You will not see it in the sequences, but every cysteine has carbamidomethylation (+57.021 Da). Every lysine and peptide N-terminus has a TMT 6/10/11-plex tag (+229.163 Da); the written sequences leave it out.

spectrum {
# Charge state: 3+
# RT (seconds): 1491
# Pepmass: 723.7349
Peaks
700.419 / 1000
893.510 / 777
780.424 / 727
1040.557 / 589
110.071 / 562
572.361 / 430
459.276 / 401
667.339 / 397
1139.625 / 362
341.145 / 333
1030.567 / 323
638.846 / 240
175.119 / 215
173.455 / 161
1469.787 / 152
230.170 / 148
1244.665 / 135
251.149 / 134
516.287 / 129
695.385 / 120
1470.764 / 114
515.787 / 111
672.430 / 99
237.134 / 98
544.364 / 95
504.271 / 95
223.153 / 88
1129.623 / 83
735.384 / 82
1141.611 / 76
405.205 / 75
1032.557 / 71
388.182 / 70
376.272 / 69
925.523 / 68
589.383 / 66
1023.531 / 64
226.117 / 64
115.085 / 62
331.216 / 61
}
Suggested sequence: TQIQPQDVHLIYVTER (99%)
Mods: only the fixed ones | Formula: C94[13C]4H158N25[15N]O29 | Bond coverage: 13 of 15 | Source protein: (thale cress) hypothetical protein (At1g21670, A0A178WNC1) | Observed mass: 2168.183 Da | Order not fixed by the main ion series: P5-Q6, T14-E15
Identified fragments: 110.071: imm H, 175.119: y1, 223.153: int(HL-CO), 226.117: int(QP), 230.170: tag ion, 237.134: int(VH), 251.149: int(HL), 331.216: b1, 341.145: int(PQD), 388.182: y3-NH3, 405.205: y3, 459.276: b2, 504.271: y4, 515.787: y8 2+, 516.287: y8 2+ isotope, 544.364: a3, 572.361: b3, 638.846: b9 2+, 667.339: y5, 695.385: b10 2+, 700.419: b4, 735.384: y12 2+, 780.424: y6, 893.510: y7, 925.523: b6, 1023.531: b7-NH3, 1030.567: y8, 1040.557: b7, 1129.623: y9, 1139.625: b8, 1244.665: y10, 1469.787: y12

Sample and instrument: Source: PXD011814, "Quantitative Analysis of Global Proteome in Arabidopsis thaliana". Source organism: Arabidopsis thaliana. Experimental condition: material: seedling. Proteins were cut into peptides with trypsin. For these measurements the instrument was Q Exactive and fragmentation was done by HCD.